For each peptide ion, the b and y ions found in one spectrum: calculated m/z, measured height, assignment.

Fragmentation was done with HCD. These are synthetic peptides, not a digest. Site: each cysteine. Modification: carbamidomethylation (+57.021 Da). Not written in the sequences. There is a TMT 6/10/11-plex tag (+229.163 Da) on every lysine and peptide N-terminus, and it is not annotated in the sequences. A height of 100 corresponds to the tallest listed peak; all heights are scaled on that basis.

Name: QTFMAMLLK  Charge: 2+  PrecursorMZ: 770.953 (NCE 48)
358.229 [100.0] b1
376.276 [62.0] y1
459.276 [58.0] b2
489.360 [26.0] y2
602.444 [13.0] y3
606.345 [48.0] b3
733.484 [7.0] y4
737.385 [43.0] b4
804.521 [5.0] y5
808.422 [39.0] b5
935.562 [2.0] y6
939.463 [10.0] b6
1052.547 [2.0] b7
1082.630 [1.0] y7

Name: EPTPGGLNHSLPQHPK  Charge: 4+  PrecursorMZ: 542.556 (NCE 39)
237.168 [18.0] y2++
305.697 [7.0] y3++
359.213 [20.0] b1
376.276 [23.0] y1
391.563 [1.0] y8+++
418.253 [9.0] y5++
456.266 [3.0] b2
473.328 [100.0] y2
474.795 [2.0] y6++
518.311 [4.0] y7++
537.637 [3.0] y13+++
557.313 [22.0] b3
566.801 [10.0] b9++
586.841 [4.0] y8++
610.317 [18.0] b10++
643.862 [6.0] y9++
666.859 [12.0] b11++
711.387 [2.0] b5
715.385 [2.0] b12++
757.425 [2.0] y12++
768.409 [14.0] b6
779.415 [7.0] b13++
805.952 [2.0] y13++
835.499 [9.0] y5
881.493 [5.0] b7
995.536 [10.0] b8
1035.615 [2.0] y7
1132.595 [1.0] b9

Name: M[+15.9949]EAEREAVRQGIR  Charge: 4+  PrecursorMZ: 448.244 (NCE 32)
175.119 [62.5] y1
237.145 [3.6] y4++
288.203 [5.4] y2
310.182 [3.6] y8+++
315.196 [3.6] y5++
345.224 [37.5] y3
362.216 [41.1] y9+++
364.730 [7.1] y6++
377.206 [17.9] b1
400.248 [41.1] y7++
405.230 [7.1] y10+++
428.909 [100.0] y11+++
431.718 [5.4] b5++
439.898 [7.1] b9+++
464.770 [50.0] y8++
471.923 [30.3] y12+++
473.283 [50.0] y4
496.239 [7.1] b6++
501.591 [3.6] b11+++
506.248 [37.5] b2
531.758 [21.4] b7++
539.286 [8.9] b12+++
577.285 [8.9] b3
581.292 [10.7] b8++
659.343 [5.4] b9++
706.328 [5.4] b4

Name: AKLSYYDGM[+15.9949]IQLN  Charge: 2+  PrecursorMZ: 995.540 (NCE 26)
133.061 [2.0] y1
246.145 [3.0] y2
301.207 [1.0] b1
374.203 [8.0] y3
487.287 [3.0] y4
592.858 [2.0] b6++
650.371 [28.0] b7++
658.465 [2.0] b2
678.882 [1.0] b8++
691.344 [4.0] y6
752.400 [21.0] b9++
771.549 [3.0] b3
808.942 [32.0] b10++
872.971 [100.0] b11++
929.513 [67.0] b12++
969.435 [1.0] y8
1021.645 [3.0] b5
1184.708 [2.0] b6
1299.735 [6.0] b7
1503.792 [2.0] b9
1616.876 [1.0] b10

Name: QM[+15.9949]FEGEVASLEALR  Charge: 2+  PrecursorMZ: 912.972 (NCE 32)
175.119 [75.0] y1
358.229 [100.0] b1
359.240 [66.7] y3
505.264 [16.7] b2
601.367 [8.3] y5
688.399 [16.7] y6
759.436 [25.0] y7
781.375 [16.7] b4
858.504 [33.3] y8
967.439 [25.0] b6
1044.568 [58.3] y10
1066.508 [16.7] b7
1137.545 [16.7] b8
1173.611 [25.0] y11
1320.679 [33.3] y12
1467.715 [8.3] y13

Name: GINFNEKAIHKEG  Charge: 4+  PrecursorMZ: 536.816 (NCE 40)
287.192 [15.0] b1
350.203 [41.0] y4++
400.276 [43.0] b2
406.745 [3.0] y5++
414.264 [2.0] y7+++
442.264 [4.0] y6++
514.319 [100.0] b3
528.308 [6.0] b10+++
544.315 [3.0] y10+++
562.340 [71.0] y3
582.330 [2.0] y11+++
620.893 [12.0] y7++
631.369 [57.0] b7++
661.387 [27.0] b4
666.887 [67.0] b8++
685.414 [8.0] y8++
699.399 [67.0] y4
723.429 [22.0] b9++
742.435 [6.0] y9++
775.430 [11.0] b5
791.959 [2.0] b10++
812.483 [9.0] y5
815.969 [4.0] y10++
872.991 [2.0] y11++
883.520 [7.0] y6
904.473 [6.0] b6